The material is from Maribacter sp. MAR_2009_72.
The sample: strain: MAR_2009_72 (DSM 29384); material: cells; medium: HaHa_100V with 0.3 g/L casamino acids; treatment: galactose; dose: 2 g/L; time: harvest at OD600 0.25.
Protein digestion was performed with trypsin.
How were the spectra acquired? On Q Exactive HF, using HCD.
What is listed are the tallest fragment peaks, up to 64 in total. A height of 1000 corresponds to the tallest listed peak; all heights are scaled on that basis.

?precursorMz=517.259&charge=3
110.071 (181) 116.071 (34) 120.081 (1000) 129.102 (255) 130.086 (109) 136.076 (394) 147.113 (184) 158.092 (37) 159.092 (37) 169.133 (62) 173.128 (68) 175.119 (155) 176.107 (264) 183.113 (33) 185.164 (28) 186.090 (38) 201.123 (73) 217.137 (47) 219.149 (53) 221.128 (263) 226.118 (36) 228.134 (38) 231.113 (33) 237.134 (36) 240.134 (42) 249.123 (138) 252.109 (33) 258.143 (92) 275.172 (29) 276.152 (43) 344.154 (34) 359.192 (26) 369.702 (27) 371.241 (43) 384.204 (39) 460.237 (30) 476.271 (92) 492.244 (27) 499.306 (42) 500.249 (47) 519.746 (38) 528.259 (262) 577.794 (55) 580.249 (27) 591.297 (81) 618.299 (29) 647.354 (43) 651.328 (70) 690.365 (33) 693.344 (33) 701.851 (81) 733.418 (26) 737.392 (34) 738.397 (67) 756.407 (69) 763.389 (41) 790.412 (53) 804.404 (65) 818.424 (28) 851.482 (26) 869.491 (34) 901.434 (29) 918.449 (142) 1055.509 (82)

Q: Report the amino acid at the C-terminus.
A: Lysine, symbol K.

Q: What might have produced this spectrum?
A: FTFVHNNVDSLEK - 99%

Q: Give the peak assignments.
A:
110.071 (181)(immonium H) 116.071 (34)(?) 120.081 (1000)(immonium F) 129.102 (255)(y1-H2O) 130.086 (109)(y1-NH3) 136.076 (394)(?) 147.113 (184)(y1) 158.092 (37)(?) 159.092 (37)(?) 169.133 (62)(?) 173.128 (68)(int SL-CO) 175.119 (155)(?) 176.107 (264)(?) 183.113 (33)(int SL-H2O) 185.164 (28)(?) 186.090 (38)(?) 201.123 (73)(int SL) 217.137 (47)(?) 219.149 (53)(?) 221.128 (263)(a2) 226.118 (36)(?) 228.134 (38)(?) 231.113 (33)(b2-H2O) 237.134 (36)(int VH) 240.134 (42)(?) 249.123 (138)(b2) 252.109 (33)(int HN) 258.143 (92)(y2-H2O) 275.172 (29)(?) 276.152 (43)(y2) 344.154 (34)(?) 359.192 (26)(?) 369.702 (27)(?) 371.241 (43)(?) 384.204 (39)(int FVH) 460.237 (30)(?) 476.271 (92)(y4) 492.244 (27)(?) 499.306 (42)(?) 500.249 (47)(?) 519.746 (38)(y9-NH3(2+)) 528.259 (262)(y9(2+)) 577.794 (55)(y10(2+)) 580.249 (27)(?) 591.297 (81)(y5) 618.299 (29)(?) 647.354 (43)(?) 651.328 (70)(y11(2+)) 690.365 (33)(y6) 693.344 (33)(y12-NH3(2+)) 701.851 (81)(y12(2+)) 733.418 (26)(?) 737.392 (34)(?) 738.397 (67)(?) 756.407 (69)(?) 763.389 (41)(?) 790.412 (53)(?) 804.404 (65)(y7) 818.424 (28)(?) 851.482 (26)(?) 869.491 (34)(?) 901.434 (29)(?) 918.449 (142)(y8) 1055.509 (82)(y9)

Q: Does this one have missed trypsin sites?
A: Zero.

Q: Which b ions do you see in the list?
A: b2.

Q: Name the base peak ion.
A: m/z 120.081 is immonium F: the immonium ion of phenylalanine.

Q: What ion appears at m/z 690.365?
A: The ion y6 gives the peak at m/z 690.365; it corresponds to the last 6 residues (VDSLEK), charge 1+.